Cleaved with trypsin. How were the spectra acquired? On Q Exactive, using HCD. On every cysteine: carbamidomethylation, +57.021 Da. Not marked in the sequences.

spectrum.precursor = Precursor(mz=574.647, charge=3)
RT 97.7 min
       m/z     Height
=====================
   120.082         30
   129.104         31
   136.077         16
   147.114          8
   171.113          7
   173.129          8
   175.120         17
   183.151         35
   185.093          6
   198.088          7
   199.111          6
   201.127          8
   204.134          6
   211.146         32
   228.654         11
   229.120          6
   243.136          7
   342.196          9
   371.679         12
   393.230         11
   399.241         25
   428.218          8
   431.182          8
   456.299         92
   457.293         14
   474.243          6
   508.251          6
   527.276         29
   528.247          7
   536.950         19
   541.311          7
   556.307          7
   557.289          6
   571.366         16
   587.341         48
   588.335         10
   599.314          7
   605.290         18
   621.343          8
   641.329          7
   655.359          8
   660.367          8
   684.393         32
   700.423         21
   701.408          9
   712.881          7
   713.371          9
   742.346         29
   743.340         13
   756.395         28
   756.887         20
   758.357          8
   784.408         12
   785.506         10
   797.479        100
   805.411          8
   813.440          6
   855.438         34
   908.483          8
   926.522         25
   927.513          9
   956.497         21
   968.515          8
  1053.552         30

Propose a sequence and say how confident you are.
LPSDLDLLLHMNNAR
Conf.: almost certain, 99%

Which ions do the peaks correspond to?
y1+ at 175.120, y4+ at 474.243, y5+ at 605.290, y6+ at 742.346, y6++ at 371.679, y7+ at 855.438, y7++ at 428.218, y8+ at 968.515, y9++ at 541.311, y11++ at 655.359, y12++ at 712.881, y13++ at 756.395, y14+++ at 536.950, b2+ at 211.146, b6+ at 641.329, a2+ at 183.151, internal SDLD at 431.182